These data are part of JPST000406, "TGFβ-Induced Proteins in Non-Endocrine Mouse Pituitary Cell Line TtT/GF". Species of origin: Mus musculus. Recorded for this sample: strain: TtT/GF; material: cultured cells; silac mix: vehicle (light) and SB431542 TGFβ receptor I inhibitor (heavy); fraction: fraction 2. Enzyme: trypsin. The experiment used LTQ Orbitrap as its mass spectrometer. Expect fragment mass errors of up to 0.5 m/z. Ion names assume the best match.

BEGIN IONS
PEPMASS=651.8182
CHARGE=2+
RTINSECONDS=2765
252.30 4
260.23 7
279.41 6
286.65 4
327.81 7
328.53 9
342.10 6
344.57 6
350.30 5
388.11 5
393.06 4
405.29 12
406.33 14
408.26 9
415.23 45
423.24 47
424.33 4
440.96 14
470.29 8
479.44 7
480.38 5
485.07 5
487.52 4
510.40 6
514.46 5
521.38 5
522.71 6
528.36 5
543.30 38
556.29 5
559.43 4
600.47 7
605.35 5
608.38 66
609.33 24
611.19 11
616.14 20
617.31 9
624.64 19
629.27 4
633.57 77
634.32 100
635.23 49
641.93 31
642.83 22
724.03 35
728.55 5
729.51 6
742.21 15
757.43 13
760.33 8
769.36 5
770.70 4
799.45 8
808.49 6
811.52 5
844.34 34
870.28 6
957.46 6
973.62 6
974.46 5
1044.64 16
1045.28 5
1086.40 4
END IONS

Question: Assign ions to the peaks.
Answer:
m/z 415.23: y3 +SFR(+6)
m/z 543.30: y4 +Q
m/z 757.43: y6 +TL
m/z 844.34: y7 +S
m/z 973.62: y8 +E
m/z 1044.64: y9 +A
m/z 760.33: b7
m/z 629.27: b6-H2O
m/z 742.21: b7-H2O
m/z 870.28: b8-H2O
m/z 957.46: b9-H2O
m/z 328.53: y5++ or y2

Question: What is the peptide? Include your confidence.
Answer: EEAESTLQSFR(+6), 99%

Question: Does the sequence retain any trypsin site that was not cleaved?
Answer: No missed sites.